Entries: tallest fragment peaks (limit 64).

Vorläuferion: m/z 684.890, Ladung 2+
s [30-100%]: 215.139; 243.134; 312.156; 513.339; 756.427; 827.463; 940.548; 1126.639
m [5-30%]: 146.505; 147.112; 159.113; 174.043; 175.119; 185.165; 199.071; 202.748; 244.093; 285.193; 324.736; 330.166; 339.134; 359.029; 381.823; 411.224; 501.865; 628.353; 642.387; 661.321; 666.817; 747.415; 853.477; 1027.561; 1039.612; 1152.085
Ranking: {"LESVLANEPVAVK": 0.99}
Modified residues: none
Theoretical neutral mass: 1367.7660 Da
Share of listed intensity explained: 66%
Cleavages seen: 9 of 12
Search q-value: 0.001
Protein match: Probable alpha,alpha-trehalose-phosphate synthase [UDP-forming] 7 (TPS7, Q9LMI0)
Location: 725-737
Organism: Arabidopsis thaliana
Termini: one end was not made by the enzyme
Order not fixed by the main ion series: P9-V12
Ion assignments:
  827.46 y8+
  940.55 y9+
  243.13 b2+
  1126.64 y11+
  756.43 y7+
  312.16 b3-H2O+
  215.14 a2+
  513.34 y5+
  1039.61 y10+
  330.17 b3+
  642.39 y6+
  411.22 b4-H2O+
  628.35 y12++
  244.09 int. NE
  147.11 y1+

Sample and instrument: The biological source of the sample is Arabidopsis thaliana. GSrhino tag affinity purification on IgG magnetic beads from total protein extracts (some with DSP cross-linking or digitonin, or TAP), on-bead or in-solution Trypsin/Lys-C digestion, label-free LC-MS/MS on LTQ Orbitrap Velos or Q Exactive. Proteins were subjected to digestion with trypsin.